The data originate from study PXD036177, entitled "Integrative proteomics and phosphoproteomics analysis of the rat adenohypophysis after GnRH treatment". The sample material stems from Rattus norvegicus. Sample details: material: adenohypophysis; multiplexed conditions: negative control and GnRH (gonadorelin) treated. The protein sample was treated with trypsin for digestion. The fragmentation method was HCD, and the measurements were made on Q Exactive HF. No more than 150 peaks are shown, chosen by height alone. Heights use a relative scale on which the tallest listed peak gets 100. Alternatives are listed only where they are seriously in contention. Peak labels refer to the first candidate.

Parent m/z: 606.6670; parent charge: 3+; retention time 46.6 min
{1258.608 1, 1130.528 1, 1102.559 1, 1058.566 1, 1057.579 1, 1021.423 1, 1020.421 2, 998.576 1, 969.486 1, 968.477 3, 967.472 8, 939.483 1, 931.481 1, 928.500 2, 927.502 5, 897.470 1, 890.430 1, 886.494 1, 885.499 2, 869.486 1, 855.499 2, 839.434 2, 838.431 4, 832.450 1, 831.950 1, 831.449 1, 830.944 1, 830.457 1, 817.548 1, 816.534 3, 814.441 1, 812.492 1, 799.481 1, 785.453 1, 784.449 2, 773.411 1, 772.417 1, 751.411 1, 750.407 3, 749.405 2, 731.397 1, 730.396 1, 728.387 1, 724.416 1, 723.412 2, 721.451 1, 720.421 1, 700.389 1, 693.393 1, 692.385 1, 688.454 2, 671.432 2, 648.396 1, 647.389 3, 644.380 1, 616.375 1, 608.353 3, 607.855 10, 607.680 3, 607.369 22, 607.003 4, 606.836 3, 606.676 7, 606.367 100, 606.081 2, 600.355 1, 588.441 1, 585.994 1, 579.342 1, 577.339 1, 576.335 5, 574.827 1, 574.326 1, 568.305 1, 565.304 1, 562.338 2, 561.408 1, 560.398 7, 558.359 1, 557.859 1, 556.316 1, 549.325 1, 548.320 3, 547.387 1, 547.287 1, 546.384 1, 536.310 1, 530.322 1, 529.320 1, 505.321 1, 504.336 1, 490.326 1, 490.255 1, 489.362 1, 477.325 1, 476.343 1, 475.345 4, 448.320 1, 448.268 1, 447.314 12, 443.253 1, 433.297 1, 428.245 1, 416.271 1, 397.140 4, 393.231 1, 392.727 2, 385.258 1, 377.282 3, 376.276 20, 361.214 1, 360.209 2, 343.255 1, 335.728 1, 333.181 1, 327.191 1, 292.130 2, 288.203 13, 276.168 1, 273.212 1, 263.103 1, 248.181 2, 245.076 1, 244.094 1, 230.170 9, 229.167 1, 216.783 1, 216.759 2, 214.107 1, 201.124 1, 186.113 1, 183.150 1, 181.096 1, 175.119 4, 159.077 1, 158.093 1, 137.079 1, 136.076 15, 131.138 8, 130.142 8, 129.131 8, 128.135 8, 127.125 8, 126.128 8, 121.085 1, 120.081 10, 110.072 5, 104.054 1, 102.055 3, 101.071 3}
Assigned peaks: y1 = 376.276; y2 = 447.314; y3 = 560.398; y4 = 688.454; b3 = 576.335; b5 = 838.431; b6 = 967.472; b7 = 1130.528; y4-NH3 = 671.432; a6 = 939.483; Q immonium = 101.071; E immonium = 102.055; F immonium = 120.081; Y immonium = 136.076; tag ion = 230.170; reporter ion = 126.128; reporter ion = 127.125; reporter ion = 128.135; reporter ion = 129.131; reporter ion = 130.142; reporter ion = 131.138; F immonium+i = 121.085; Y immonium+i = 137.079; y1+i = 377.282; y2+i = 448.320; b3+i = 577.339; b5+i = 839.434; b6+i = 968.477; b6+2i = 969.486
Proposed sequence: (+229.16)-FAQFDEYQLAK(+229.16)
Posterior probability: 99%
Mods: a TMT 6/10/11-plex tag on the N-terminus and a TMT 6/10/11-plex tag on K11
Elemental formula: C80[13C]8H130N16[15N]2O23
Mass error: +1.5 ppm
Matched intensity: 34%
Backbone bonds with an ion: 7 of 10
Taxon: Rattus norvegicus
Precursor neutral mass: 1816.979 Da
Order taken from the database: F1-Q3, F4-D5